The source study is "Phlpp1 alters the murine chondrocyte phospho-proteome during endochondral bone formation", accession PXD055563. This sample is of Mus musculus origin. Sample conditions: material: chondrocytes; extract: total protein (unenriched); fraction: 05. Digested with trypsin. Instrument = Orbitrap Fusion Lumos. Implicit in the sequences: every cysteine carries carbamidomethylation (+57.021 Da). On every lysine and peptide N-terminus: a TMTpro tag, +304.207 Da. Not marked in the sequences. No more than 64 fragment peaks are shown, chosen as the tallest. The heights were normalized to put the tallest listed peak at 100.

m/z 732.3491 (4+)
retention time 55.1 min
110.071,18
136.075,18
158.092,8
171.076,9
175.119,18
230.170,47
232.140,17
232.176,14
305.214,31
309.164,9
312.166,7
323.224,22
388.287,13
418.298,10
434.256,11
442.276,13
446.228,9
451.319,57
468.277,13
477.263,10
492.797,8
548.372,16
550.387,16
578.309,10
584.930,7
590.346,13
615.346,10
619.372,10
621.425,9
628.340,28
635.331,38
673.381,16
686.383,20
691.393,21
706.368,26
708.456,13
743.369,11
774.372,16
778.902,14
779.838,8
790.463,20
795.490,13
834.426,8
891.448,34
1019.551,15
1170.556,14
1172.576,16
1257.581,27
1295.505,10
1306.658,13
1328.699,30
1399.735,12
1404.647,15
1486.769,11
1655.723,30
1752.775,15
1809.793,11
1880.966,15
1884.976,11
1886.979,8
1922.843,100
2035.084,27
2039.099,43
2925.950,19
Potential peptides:
  GDTGAQGLP(ox)GPPGEDGERGDDGEIGPR | fair
  GDTGAQGLPGPP(ox)GEDGERGDDGEIGPR | speculative
Source protein: Collagen alpha-2(XI) chain (Col11a2, Q64739); Protein positions: 574-600; Observed mass: 2925.367 Da
Matched peaks for the leading candidate: 158.092 -> y1-NH3, 175.119 -> y1, 305.214 -> tag ion, 312.166 -> y3-NH3, 442.276 -> y4, 477.263 -> b2, 578.309 -> b3, 584.930 -> y17(3+), 628.340 -> y6, 635.331 -> b4, 706.368 -> b5, 743.369 -> y7, 779.838 -> y15(2+), 834.426 -> b6, 891.448 -> b7, 1257.581 -> y12, 1655.723 -> y16, 1752.775 -> y17, 1809.793 -> y18, 1922.843 -> y19